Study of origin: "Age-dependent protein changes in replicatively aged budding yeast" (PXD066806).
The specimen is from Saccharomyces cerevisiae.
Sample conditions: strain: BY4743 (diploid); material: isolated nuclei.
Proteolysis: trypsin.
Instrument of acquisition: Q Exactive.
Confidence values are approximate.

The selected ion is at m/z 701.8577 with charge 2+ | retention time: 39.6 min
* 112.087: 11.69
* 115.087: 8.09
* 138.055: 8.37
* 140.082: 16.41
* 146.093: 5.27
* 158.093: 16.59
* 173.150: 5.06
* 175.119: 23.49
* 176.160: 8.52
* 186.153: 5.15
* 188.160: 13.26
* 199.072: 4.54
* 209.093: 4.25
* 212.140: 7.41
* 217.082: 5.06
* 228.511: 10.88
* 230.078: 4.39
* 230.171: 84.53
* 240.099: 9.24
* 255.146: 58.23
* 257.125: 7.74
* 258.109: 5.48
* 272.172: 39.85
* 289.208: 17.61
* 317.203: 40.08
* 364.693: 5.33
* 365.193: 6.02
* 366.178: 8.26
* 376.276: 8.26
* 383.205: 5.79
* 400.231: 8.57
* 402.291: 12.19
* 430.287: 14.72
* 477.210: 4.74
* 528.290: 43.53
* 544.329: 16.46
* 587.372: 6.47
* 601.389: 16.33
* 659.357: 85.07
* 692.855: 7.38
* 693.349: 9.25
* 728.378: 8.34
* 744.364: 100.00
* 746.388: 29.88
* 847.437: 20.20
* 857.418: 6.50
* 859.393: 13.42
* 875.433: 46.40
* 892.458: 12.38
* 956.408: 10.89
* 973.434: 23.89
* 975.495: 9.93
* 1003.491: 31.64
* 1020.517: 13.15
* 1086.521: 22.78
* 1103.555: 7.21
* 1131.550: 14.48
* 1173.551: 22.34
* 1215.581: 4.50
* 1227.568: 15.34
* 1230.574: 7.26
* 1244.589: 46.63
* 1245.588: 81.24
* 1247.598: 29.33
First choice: [TMT6plex]-SINDSEQQPR
Assignment confidence: confident, 99%
Formula: C54[13C]4H96N17[15N]O22; Monoisotopic mass: 1401.7051 Da; Intensity explained: 70%; Bond coverage: 9 of 9; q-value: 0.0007; Neutral mass: 1401.701 Da; Cleavage: one end was not made by the enzyme
Fragment matches:
| m/z | ion |
|---|---|
| 744.36 | y6 |
| 659.36 | b4 |
| 230.17 | intact tag |
| 255.15 | y2-NH3 |
| 875.43 | b6 |
| 528.29 | y4 |
| 317.20 | b1 |
| 272.17 | y2 |
| 1003.49 | b7 |
| 746.39 | b5 |
| 973.43 | y8 |
| 175.12 | y1 |
| 1086.52 | y9 |
| 847.44 | a6 |
| 289.21 | a1 |
| 158.09 | y1-NH3 |
| 544.33 | b3 |
| 430.29 | b2 |
| 1131.55 | b8 |
| 859.39 | y7 |
| 402.29 | a2 |
| 112.09 | immonium R-NH3 |
| 956.41 | y8-NH3 |
| 975.50 | a7 |
| 693.35 | prec-NH3²⁺ |
| 240.10 | internal EQ-H2O |
| 400.23 | y3 |
| 728.38 | b5-H2O |
| 257.13 | internal QQ |
| 692.86 | prec-H2O²⁺ |
| 1103.56 | a8 |
| 857.42 | b6-H2O |
| 383.21 | y3-NH3 |
| 258.11 | internal EQ |
| 217.08 | internal SE |
| 199.07 | internal SE-H2O |
| 230.08 | internal ND |